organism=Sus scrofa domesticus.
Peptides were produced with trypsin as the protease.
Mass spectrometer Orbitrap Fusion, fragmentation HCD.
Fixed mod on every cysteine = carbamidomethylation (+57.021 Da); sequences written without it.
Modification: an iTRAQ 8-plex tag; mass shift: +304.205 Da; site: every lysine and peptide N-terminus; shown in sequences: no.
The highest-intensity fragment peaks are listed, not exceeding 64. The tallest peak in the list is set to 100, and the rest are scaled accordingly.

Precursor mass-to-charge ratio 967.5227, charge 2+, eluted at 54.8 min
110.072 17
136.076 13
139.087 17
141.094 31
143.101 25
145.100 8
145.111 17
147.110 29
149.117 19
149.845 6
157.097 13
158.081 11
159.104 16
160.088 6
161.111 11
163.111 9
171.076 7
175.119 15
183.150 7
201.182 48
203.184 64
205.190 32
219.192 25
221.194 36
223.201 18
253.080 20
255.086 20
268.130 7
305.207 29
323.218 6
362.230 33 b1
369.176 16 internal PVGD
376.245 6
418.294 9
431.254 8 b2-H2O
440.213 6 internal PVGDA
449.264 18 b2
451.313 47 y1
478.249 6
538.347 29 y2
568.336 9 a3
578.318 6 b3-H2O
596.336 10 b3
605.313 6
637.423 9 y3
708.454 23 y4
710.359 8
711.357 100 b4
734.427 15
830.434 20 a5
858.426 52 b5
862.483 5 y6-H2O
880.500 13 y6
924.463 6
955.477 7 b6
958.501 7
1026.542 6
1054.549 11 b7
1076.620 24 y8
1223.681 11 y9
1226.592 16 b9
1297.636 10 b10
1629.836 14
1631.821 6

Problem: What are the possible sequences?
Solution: GSFDFPVGDAVSK 99%

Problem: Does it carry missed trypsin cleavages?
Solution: Zero.

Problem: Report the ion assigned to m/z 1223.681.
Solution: Peak m/z 1223.681 -> y9: the last 9 residues (FPVGDAVSK), charge 1+.

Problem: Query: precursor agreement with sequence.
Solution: The m/z should be 967.5276 in theory, so the error is -5.1 ppm.